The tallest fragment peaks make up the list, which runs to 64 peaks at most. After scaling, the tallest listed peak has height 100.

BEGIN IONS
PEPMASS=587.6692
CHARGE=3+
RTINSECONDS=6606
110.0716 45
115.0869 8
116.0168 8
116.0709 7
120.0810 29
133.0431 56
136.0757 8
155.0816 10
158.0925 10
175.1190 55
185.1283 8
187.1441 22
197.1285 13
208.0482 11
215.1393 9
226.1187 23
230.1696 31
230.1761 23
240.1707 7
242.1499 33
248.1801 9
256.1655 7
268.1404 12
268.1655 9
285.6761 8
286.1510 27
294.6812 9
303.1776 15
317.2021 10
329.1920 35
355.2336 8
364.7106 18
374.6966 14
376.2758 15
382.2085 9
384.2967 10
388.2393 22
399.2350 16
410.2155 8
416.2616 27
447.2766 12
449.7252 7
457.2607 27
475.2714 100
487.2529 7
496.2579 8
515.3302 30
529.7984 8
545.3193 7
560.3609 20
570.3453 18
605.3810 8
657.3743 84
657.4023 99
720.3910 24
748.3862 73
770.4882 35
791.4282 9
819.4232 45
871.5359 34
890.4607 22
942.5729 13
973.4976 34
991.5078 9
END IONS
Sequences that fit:
#1 (+229.16)-SASLC(+57.02)AATLAAVLQR: 99%
Modified residues: a TMT 6/10/11-plex tag on the N-terminus and carbamidomethylation on C5; Formula: C72[13C]4H134N21[15N]O23S; Calculated mass: 1759.9817 Da; Explained intensity: 66%; Backbone bonds with an ion: 12 of 14; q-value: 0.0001; Organism: Homo sapiens
Fragment annotation: 175.1190 [y1]; 303.1776 [y2]; 416.2616 [y3]; 515.3302 [y4]; 657.4023 [y6]; 770.4882 [y7]; 871.5359 [y8]; 942.5729 [y9]; 317.2021 [b1]; 388.2393 [b2]; 475.2714 [b3]; 748.3862 [b5]; 819.4232 [b6]; 890.4607 [b7]; 991.5078 [b8]; 158.0925 [y1-NH3]; 286.1510 [y2-NH3]; 399.2350 [y3-NH3]; 457.2607 [b3-H2O]; 570.3453 [b4-H2O]; 973.4976 [b8-H2O]; 447.2766 [a3]; 720.3910 [a5]; 791.4282 [a6]; 185.1283 [int(LA)]; 187.1441 [int(TL-CO)]; 197.1285 [int(TL-H2O)]; 215.1393 [int(TL)]; 242.1499 [int(LQ)]; 256.1655 [int(LAA)]; 355.2336 [int(LAAV)]; 133.0431 [Imm-C(cam)]; 230.1696 [intact tag]

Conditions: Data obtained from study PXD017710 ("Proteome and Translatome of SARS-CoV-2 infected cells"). Sampled organism(s): Homo sapiens. Experimental condition: run type: fraction series; material: cells; fraction: 8. The peptides come from proteins digested with trypsin. How were the spectra acquired? On Q Exactive HF, using HCD.